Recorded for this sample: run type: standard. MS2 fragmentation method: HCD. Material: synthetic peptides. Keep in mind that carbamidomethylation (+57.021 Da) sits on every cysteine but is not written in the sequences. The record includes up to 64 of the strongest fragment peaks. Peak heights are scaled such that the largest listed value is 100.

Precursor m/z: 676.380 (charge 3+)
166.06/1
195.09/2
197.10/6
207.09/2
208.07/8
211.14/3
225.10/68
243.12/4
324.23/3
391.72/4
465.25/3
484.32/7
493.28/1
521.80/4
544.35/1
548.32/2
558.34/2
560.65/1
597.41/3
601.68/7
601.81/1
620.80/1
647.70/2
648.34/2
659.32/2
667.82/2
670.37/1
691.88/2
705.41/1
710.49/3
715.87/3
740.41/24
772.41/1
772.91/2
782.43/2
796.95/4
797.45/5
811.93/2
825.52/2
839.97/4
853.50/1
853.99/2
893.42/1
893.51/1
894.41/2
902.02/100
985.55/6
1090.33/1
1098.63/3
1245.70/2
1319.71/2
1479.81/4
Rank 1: SHPIIPHFLCDILPVLR 99%
Elemental formula: C95H151N25O22S
Theoretical neutral mass: 2026.1186 Da
Backbone bonds with an ion: 12 of 16
Observed mass: 2026.118 Da
Residues whose order the peaks leave open: S1-H2, P14-R17
What each peak is: a2 197.10; b2-H2O 207.09; PI internal 211.14; b2 225.10; PII internal 324.23; b7++ 391.72; b8++ 465.25; y4 484.32; y8++ 493.28; b9++ 521.80; b5 548.32; PIIPH internal 558.34; y5 597.41; y15+++ 601.68; b10++ 601.81; b11++ 659.32; precursor-H2O+++ 670.37; y11++ 691.88; PIIPHF internal 705.41; y6 710.49; b12++ 715.87; y12++ 740.41; b13++ 772.41; b13++ 13C 772.91; b7 782.43; y13++ 796.95; y13++ 13C 797.45; b14-H2O++ 811.93; y7 825.52; y14++ 853.50; y14++ 13C 853.99; y15-NH3++ 893.51; y15++ 902.02; y8 985.55; y9 1098.63; y10 1245.70; y12 1479.81